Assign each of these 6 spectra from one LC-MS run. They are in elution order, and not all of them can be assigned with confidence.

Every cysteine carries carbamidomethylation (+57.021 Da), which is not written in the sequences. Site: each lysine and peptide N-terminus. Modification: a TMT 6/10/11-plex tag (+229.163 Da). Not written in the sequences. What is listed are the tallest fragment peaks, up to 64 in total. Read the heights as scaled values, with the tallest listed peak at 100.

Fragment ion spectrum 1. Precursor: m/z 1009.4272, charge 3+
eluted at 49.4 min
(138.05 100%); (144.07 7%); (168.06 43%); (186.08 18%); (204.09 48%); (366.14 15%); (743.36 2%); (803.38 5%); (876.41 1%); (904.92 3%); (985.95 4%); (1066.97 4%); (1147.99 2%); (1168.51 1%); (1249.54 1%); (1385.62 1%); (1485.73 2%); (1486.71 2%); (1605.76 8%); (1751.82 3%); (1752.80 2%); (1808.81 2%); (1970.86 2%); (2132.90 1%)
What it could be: no confident match

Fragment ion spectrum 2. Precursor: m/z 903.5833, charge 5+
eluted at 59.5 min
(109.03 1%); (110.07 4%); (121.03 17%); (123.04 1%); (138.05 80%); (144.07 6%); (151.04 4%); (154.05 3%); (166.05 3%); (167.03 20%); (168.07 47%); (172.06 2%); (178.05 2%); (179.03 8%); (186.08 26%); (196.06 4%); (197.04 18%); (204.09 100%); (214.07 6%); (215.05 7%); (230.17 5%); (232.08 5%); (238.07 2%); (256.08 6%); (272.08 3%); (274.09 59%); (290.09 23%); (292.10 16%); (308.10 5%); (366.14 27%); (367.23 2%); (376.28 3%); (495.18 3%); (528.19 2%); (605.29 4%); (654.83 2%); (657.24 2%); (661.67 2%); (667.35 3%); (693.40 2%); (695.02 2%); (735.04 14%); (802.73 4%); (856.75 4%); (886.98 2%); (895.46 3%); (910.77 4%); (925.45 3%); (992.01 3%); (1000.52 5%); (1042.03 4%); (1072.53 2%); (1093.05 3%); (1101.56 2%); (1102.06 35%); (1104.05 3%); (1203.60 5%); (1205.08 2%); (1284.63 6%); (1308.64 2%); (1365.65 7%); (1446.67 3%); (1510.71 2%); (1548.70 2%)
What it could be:
  HTEQAEFHVSDN(HexNAc4Hex5NeuAc2NeuGc1)K at M+2 (90%)
Modified residues: an N-glycan of composition HexNAc4Hex5NeuAc2NeuGc1 on N12; Explained intensity: 77%
Annotated peaks:
m/z 376.28: y1
m/z 367.23: b1
m/z 925.45: b6
m/z 1072.53: b7
m/z 605.29: b8^2+
m/z 654.83: b9^2+
m/z 1510.71: b11
m/z 138.05: HexNAc fragment oxonium
m/z 144.07: HexNAc fragment oxonium
m/z 168.07: HexNAc-2H2O oxonium
m/z 186.08: HexNAc-H2O oxonium
m/z 204.09: HexNAc oxonium
m/z 274.09: NeuAc-H2O oxonium
m/z 290.09: NeuGc-H2O oxonium
m/z 292.10: NeuAc oxonium
m/z 308.10: NeuGc oxonium
m/z 366.14: HexHexNAc oxonium
m/z 528.19: Hex2HexNAc oxonium
m/z 657.24: HexHexNAcNeuAc oxonium
m/z 667.35: Y0^3+
m/z 735.04: Y1^3+
m/z 802.73: Y2^3+
m/z 856.75: Y3^3+
m/z 910.77: Y4^3+
m/z 1000.52: Y0^2+
m/z 1102.06: Y1^2+
m/z 1203.60: Y2^2+
m/z 1284.63: Y3^2+
m/z 1365.65: Y4^2+
m/z 1446.67: Y5^2+
m/z 110.07: immonium H
m/z 230.17: cleaved tag

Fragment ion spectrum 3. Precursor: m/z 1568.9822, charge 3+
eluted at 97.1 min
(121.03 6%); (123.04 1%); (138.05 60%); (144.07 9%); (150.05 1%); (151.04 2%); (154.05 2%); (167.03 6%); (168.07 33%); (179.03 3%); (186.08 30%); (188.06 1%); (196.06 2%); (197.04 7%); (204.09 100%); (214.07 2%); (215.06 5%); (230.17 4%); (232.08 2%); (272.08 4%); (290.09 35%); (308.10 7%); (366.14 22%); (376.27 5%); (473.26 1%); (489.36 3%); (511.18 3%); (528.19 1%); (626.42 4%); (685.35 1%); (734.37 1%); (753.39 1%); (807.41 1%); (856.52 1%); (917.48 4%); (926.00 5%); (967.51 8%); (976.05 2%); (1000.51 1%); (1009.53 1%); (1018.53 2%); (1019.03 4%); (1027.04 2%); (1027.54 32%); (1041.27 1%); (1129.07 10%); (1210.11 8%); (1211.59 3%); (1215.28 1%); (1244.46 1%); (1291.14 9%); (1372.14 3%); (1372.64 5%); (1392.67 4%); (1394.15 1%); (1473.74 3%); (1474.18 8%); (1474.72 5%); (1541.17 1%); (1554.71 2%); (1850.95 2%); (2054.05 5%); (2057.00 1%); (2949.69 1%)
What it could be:
  NENFNFTEHLK plus an N-glycan near 2852 Da; its composition is open, taking the precursor as the M+2 isotope peak (90%)
Annotated peaks:
m/z 376.27: y1
m/z 489.36: y2
m/z 626.42: y3
m/z 856.52: y5
m/z 473.26: b2
m/z 734.37: b4
m/z 138.05: HexNAc fragment oxonium
m/z 144.07: HexNAc fragment oxonium
m/z 168.07: HexNAc-2H2O oxonium
m/z 186.08: HexNAc-H2O oxonium
m/z 204.09: HexNAc oxonium
m/z 290.09: NeuGc-H2O oxonium
m/z 308.10: NeuGc oxonium
m/z 366.14: HexHexNAc oxonium
m/z 528.19: Hex2HexNAc oxonium
m/z 685.35: Y1^3+
m/z 926.00: Y0^2+
m/z 1027.54: Y1^2+
m/z 1129.07: Y2^2+
m/z 1210.11: Y3^2+
m/z 1291.14: Y4^2+
m/z 1372.14: Y5^2+
m/z 1850.95: Y0
m/z 2054.05: Y1
m/z 230.17: cleaved tag
m/z 1372.64: Y5^2+ isotope

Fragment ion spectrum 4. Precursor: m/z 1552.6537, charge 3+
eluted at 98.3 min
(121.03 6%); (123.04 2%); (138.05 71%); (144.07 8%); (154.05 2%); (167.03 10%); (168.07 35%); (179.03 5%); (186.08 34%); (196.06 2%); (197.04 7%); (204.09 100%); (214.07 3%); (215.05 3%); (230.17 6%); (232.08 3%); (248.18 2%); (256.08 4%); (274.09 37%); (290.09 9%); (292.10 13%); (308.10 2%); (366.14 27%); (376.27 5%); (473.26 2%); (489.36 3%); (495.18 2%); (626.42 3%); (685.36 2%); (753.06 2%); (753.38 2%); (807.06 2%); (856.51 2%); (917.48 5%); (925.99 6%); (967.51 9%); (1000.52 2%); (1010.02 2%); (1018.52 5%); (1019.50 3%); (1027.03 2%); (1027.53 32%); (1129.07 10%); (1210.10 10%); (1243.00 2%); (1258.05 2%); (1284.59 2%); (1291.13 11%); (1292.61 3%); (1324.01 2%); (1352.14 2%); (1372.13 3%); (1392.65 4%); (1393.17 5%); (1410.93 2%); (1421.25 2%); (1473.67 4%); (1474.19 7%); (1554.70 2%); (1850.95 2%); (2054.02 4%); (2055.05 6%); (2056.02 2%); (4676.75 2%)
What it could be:
  NENFNFTEHLK, glycosylated (about 2805 Da of glycan, composition uncertain) (90%)
Annotated peaks:
m/z 376.27: y1
m/z 489.36: y2
m/z 626.42: y3
m/z 856.51: y5
m/z 473.26: b2
m/z 138.05: HexNAc fragment oxonium
m/z 144.07: HexNAc fragment oxonium
m/z 168.07: HexNAc-2H2O oxonium
m/z 186.08: HexNAc-H2O oxonium
m/z 204.09: HexNAc oxonium
m/z 290.09: NeuGc-H2O oxonium
m/z 308.10: NeuGc oxonium
m/z 366.14: HexHexNAc oxonium
m/z 685.36: Y1^3+
m/z 753.06: Y2^3+
m/z 807.06: Y3^3+
m/z 925.99: Y0^2+
m/z 1027.53: Y1^2+
m/z 1129.07: Y2^2+
m/z 1210.10: Y3^2+
m/z 1291.13: Y4^2+
m/z 1372.13: Y5^2+
m/z 1850.95: Y0
m/z 2054.02: Y1
m/z 230.17: cleaved tag

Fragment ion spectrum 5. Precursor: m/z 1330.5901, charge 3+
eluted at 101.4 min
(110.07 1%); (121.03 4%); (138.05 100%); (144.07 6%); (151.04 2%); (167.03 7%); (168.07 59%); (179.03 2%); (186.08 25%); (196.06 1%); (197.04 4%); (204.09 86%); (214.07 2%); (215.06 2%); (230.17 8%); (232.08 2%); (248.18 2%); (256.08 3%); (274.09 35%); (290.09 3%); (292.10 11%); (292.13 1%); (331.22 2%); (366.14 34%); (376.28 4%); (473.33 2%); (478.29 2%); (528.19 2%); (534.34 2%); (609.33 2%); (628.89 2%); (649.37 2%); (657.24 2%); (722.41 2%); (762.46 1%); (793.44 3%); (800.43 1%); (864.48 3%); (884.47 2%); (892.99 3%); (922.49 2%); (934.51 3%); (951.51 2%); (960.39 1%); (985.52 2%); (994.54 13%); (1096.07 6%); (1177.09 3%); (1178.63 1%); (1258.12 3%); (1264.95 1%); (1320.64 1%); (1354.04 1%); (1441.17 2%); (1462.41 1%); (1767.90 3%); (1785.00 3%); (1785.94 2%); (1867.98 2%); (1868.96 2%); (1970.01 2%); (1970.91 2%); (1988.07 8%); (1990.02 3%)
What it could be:
  TFMLAASWN(HexNAc4Hex5NeuAc2)GTK (90%)
Modified residues: an N-glycan of composition HexNAc4Hex5NeuAc2 on N9; Explained intensity: 84%
Annotated peaks:
m/z 376.28: y1
m/z 534.34: y3
m/z 331.22: b1
m/z 478.29: b2
m/z 609.33: b3
m/z 722.41: b4
m/z 793.44: b5
m/z 864.48: b6
m/z 951.51: b7
m/z 138.05: HexNAc fragment oxonium
m/z 144.07: HexNAc fragment oxonium
m/z 168.07: HexNAc-2H2O oxonium
m/z 186.08: HexNAc-H2O oxonium
m/z 204.09: HexNAc oxonium
m/z 274.09: NeuAc-H2O oxonium
m/z 292.10: NeuAc oxonium
m/z 366.14: HexHexNAc oxonium
m/z 528.19: Hex2HexNAc oxonium
m/z 657.24: HexHexNAcNeuAc oxonium
m/z 892.99: Y0^2+
m/z 994.54: Y1^2+
m/z 1096.07: Y2^2+
m/z 1177.09: Y3^2+
m/z 1258.12: Y4^2+
m/z 1988.07: Y1
m/z 230.17: cleaved tag

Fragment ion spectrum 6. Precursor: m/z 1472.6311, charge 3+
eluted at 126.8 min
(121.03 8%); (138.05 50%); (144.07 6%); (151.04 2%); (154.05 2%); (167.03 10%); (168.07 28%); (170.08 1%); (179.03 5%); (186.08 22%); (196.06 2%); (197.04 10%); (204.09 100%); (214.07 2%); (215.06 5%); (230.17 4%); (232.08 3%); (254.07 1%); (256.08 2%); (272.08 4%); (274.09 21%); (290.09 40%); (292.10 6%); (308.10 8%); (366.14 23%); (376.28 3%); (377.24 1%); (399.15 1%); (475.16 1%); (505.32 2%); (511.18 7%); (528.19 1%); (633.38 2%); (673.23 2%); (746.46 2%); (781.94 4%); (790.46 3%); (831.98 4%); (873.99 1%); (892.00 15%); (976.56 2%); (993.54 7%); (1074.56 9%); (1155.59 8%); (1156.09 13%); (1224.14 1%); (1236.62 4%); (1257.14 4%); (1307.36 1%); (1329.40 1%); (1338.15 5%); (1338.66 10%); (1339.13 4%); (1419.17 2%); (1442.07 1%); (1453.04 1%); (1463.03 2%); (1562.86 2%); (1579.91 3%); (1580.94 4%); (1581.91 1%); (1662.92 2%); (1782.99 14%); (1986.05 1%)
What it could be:
  FN(HexNAc4Hex7NeuAc2NeuGc1)LTEIQEK (90%)
Modified residues: an N-glycan of composition HexNAc4Hex7NeuAc2NeuGc1 on N2; Explained intensity: 77%
Annotated peaks:
m/z 376.28: y1
m/z 505.32: y2
m/z 633.38: y3
m/z 746.46: y4
m/z 976.56: y6
m/z 377.24: b1
m/z 138.05: HexNAc fragment oxonium
m/z 144.07: HexNAc fragment oxonium
m/z 168.07: HexNAc-2H2O oxonium
m/z 186.08: HexNAc-H2O oxonium
m/z 204.09: HexNAc oxonium
m/z 274.09: NeuAc-H2O oxonium
m/z 290.09: NeuGc-H2O oxonium
m/z 292.10: NeuAc oxonium
m/z 308.10: NeuGc oxonium
m/z 366.14: HexHexNAc oxonium
m/z 528.19: Hex2HexNAc oxonium
m/z 790.46: Y0^2+
m/z 892.00: Y1^2+
m/z 993.54: Y2^2+
m/z 1074.56: Y3^2+
m/z 1155.59: Y4^2+
m/z 1236.62: Y5^2+
m/z 1579.91: Y0
m/z 1782.99: Y1
m/z 1986.05: Y2
m/z 230.17: cleaved tag
m/z 1156.09: Y4^2+ isotope

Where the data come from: The sample analysed here came from Bos taurus. The study asked whether the serum proteome of dairy cows reveals biomarkers of retained placenta. Serum collected 12-24 h after calving from 9 cows with retained placenta and 6 with physiologic puerperium was compared by TMT-labelled LC-MS/MS, with each run holding five samples plus a pooled internal standard. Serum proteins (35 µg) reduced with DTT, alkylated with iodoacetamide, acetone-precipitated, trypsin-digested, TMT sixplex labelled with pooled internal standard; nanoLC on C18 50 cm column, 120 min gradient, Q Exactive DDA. Digestion was done with trypsin. Recorded on Q Exactive.